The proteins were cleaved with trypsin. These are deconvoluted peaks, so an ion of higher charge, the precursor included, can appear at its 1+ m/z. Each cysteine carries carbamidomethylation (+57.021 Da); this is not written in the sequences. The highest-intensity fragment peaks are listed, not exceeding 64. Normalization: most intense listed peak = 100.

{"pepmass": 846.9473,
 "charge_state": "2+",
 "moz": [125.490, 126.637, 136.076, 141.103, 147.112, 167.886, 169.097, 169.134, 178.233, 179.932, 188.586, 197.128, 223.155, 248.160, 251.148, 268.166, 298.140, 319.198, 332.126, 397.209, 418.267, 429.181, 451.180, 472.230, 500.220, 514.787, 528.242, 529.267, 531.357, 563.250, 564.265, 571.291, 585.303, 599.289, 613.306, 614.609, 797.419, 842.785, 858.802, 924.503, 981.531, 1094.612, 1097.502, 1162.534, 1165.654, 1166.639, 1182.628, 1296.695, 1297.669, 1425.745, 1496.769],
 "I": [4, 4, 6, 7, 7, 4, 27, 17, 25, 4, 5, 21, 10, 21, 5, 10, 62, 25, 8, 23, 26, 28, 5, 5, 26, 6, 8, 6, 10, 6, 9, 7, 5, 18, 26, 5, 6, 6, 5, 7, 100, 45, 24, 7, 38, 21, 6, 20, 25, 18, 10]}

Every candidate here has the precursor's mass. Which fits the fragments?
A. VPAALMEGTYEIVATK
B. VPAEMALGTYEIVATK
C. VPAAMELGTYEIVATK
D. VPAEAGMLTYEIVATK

B, that is, VPAEMALGTYEIVATK. Matched b and y ion counts: 13 for A, 19 for B, 15 for C and 14 for D.

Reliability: 99%
Identified fragments: y1 (147.112), y2 (248.160), y3 (319.198), y4 (418.267), y5 (531.357), y8 (924.503), y9 (981.531), y10 (1094.612), y11 (1165.654), y12 (1296.695), y13 (1425.745), y14 (1496.769), y15++ (797.419), b2 (197.128), b3 (268.166), b4 (397.209), b5 (528.242), b6 (599.289), b11 (1162.534), a2 (169.134), a6 (571.291), internal PA-CO (141.103), internal PA (169.097), internal PAE (298.140), internal AEM (332.126), internal PAEM (429.181), internal GTYE (451.180), internal PAEMA (500.220), internal PAEMAL (613.306), imm. Y (136.076)